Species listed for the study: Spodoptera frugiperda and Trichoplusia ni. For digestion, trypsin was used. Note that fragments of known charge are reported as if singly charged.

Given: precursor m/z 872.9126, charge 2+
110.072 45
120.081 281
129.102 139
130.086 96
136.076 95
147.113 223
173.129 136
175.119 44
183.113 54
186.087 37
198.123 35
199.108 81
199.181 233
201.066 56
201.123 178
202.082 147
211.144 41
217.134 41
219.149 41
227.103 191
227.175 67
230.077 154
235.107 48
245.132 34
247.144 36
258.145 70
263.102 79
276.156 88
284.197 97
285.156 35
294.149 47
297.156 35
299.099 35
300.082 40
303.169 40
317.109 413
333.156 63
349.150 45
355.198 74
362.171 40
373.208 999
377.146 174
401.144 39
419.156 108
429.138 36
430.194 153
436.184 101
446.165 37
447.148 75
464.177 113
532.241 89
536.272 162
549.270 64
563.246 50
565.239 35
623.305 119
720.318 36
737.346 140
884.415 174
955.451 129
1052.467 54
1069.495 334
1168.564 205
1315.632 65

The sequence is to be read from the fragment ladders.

The precursor ion at m/z 872.9126 carries charge 2+, so its neutral mass is 1743.811 Da.

y series, C-terminal end first, starting from the mass of water plus a proton (19.018):
y1 147.113: +128.095 = K
y2 276.156: +129.043 = E
y3 373.208: +97.052 = P
y4 536.272: +163.064 = Y
y5 623.305: +87.033 = S
y6 737.346: +114.041 = N
y7 884.415: +147.069 = F
y8 955.451: +71.036 = A
y9 1069.495: +114.044 = N
y10 1168.564: +99.069 = V
y11 1315.632: +147.068 = F
MH+ minus the last y ion: 429.19 = residues not identified by this step

From a start of one proton (1.007), the b ions read from the N-terminal end:
b2 201.123: +200.116 = possibly L/I + S, or T + V
b4 430.194: +229.071 = possibly D + N

That gives (200.116 Da)(229.071 Da)FVNAFNSYPEK; these steps do not settle the rest.

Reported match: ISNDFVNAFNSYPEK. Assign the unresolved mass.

200.116 = IS (calculated 200.116)
229.071 = ND (calculated 229.070)
Total: 1743.810 Da calculated, 1743.811 Da from the precursor.

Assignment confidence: 99%
Fragment ions:
ion	m/z
y1	147.113
y2	276.156
y3	373.208
y4	536.272
y5	623.305
y6	737.346
y7	884.415
y8	955.451
y9	1069.495
y10	1168.564
y11	1315.632
b2	201.123
b4	430.194
y1-18	129.102
y1-17	130.086
y2-18	258.145
y3-18	355.198
y6-17	720.318
y9-17	1052.467
b2-18	183.113
b3-18	297.156
a2	173.129
NA internal	186.087
PE-28 internal	199.108
SN internal	202.082
FV-28 internal	219.149
PE internal	227.103
ND internal	230.077
DF-28 internal	235.107
FV internal	247.144
DF internal	263.102
VNA internal	285.156
SND-18 internal	299.099
SND internal	317.109
NAF internal	333.156
FNS internal	349.150
DFV internal	362.171
NDF internal	377.146
SNDF internal	464.177
immonium F	120.081
immonium Y	136.076